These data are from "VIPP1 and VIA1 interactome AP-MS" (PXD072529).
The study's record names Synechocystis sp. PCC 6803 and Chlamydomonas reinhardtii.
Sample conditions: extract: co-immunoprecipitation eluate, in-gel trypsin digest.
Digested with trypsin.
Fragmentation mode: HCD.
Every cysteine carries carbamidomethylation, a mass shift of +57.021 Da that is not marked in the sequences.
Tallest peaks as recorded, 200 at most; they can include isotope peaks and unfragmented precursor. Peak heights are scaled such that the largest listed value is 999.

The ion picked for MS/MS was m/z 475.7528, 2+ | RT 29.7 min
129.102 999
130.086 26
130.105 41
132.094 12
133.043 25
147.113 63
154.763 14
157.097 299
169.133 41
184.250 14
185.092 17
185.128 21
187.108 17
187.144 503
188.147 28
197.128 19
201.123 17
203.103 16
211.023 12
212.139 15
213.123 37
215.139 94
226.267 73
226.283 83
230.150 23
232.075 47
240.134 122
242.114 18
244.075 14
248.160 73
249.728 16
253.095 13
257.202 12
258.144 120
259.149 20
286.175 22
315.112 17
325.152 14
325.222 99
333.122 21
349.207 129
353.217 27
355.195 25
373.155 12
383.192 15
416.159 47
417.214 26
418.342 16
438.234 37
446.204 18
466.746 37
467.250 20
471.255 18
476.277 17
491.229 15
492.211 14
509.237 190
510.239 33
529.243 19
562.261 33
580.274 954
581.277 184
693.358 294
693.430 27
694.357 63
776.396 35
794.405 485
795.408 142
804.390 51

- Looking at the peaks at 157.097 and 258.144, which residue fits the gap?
  Observed 101.047, residue mass 101.048, matched to threonine (T).

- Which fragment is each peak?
  147.113 (y1) | 248.160 (y2) | 349.207 (y3) | 509.237 (y4) | 580.274 (y5) | 693.358 (y6) | 794.405 (y7) | 157.097 (b2) | 258.144 (b3) | 804.390 (b8) | 130.086 (y1-NH3) | 491.229 (y4-H2O) | 492.211 (y4-NH3) | 562.261 (y5-H2O) | 776.396 (y7-H2O) | 438.234 (y8-H2O^2) | 240.134 (b3-H2O) | 353.217 (b4-H2O) | 129.102 (a2) | 230.150 (a3) | 466.746 (precursor-H2O^2) | 185.092 (internal TT-H2O) | 185.128 (internal IA) | 187.144 (internal TI-CO) | 197.128 (internal TI-H2O) | 201.123 (internal VT) | 203.103 (internal TT) | 215.139 (internal TI) | 232.075 (internal AC) | 286.175 (internal TIA) | 315.112 (internal ACT-H2O) | 333.122 (internal ACT) | 446.204 (internal TIAC) | 133.043 (Imm-C(cam)) | 130.105 (a2 isotope) | 188.147 (internal TI-CO isotope) | 259.149 (b3 isotope) | 467.250 (precursor-H2O^2 isotope) | 510.239 (y4 isotope) | 581.277 (y5 isotope) | 694.357 (y6 isotope) | 795.408 (y7 isotope)

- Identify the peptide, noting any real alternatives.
  GVTIACTTK (confidence 99%)

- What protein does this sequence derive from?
  Elongation factor Tu, chloroplastic (CHLRE_12g498600v5, A0A2K3D3E1, Chlamydomonas reinhardtii), residues 109 to 117; the same sequence is also encoded elsewhere (other genes: 2).

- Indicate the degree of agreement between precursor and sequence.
  The calculated m/z comes out at 475.7524, for an error of +0.8 ppm.

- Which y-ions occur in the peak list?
  y1, y2, y3, y4, y5, y6 and y7.